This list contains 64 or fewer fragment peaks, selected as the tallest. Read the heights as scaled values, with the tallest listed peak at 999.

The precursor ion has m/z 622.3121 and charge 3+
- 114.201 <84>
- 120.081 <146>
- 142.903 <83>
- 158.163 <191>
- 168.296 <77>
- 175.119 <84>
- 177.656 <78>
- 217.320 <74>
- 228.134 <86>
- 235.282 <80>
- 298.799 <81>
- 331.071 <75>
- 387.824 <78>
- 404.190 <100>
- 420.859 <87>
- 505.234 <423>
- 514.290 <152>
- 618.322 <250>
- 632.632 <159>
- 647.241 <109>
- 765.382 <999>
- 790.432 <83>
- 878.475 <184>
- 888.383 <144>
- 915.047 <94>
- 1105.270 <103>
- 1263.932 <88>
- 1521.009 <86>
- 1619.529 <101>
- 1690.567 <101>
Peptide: MSADNQLQVIFITNDR - very strong
Modified residues: none; Matched intensity: 56%; Backbone bonds with an ion: 8 of 15; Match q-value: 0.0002
Fragment ions: 175.12 (y1), 404.19 (y3), 505.23 (y4), 618.32 (y5), 765.38 (y6), 878.48 (y7), 647.24 (b6), 888.38 (b8), 228.13 (internal QV), 120.08 (immonium F)

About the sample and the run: This one is from Homo sapiens. Cleavage enzyme: trypsin. Data acquired on Q Exactive. Peaks come from MaxQuant's processed lists, in which most multiply charged fragments are given as 1+.